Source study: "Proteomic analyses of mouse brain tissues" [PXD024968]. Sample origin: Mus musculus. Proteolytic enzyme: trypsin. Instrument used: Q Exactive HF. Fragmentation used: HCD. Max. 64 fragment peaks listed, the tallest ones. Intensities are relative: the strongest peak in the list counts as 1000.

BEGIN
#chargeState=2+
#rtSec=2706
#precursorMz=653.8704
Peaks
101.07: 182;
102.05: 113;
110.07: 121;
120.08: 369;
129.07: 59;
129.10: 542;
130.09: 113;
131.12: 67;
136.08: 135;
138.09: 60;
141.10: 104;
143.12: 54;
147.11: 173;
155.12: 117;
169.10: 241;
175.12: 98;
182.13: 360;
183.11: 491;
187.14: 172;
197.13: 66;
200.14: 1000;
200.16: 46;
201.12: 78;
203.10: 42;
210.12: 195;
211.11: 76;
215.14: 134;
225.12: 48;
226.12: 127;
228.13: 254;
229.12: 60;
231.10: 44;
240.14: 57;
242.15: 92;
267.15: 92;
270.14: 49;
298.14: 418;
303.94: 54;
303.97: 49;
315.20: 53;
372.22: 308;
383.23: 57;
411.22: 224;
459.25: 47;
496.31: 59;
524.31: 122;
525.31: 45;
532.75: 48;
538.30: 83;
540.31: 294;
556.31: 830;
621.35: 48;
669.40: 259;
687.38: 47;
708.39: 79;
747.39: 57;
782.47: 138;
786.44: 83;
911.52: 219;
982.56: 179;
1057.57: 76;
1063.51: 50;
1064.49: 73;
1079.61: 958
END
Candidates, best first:
#1 QVPAEILPSPQK, 99%
PTMs: none
Elemental formula: C59H99N15O18
Calculated mass: 1305.7293 Da
Mass error: -2.3 ppm
Matched intensity: 67%
Bonds covered: 9 of 11
Protein: Nascent polypeptide-associated complex subunit alpha, muscle-specific form (Naca, P70670)
Protein's organism: Mus musculus
Order not fixed by the main ion series: Q1-V2, P10-Q11
Marked peaks: {"147.11": "y1+", "372.22": "y3+", "459.25": "y4+", "556.31": "y5+", "669.40": "y6+", "782.47": "y7+", "911.52": "y8+", "982.56": "y9+", "1079.61": "y10+", "540.31": "y10++", "228.13": "b2+", "129.10": "y1-H2O+", "130.09": "y1-NH3+", "538.30": "y5-H2O+", "383.23": "y7-NH3++", "210.12": "b2-H2O+", "211.11": "b2-NH3+", "101.07": "a1+", "200.14": "a2+", "141.10": "PA-CO internal", "169.10": "PA internal", "197.13": "VP internal", "226.12": "PQ internal", "298.14": "PAE internal", "411.22": "PAEI internal", "524.31": "PAEIL internal", "102.05": "immonium E"}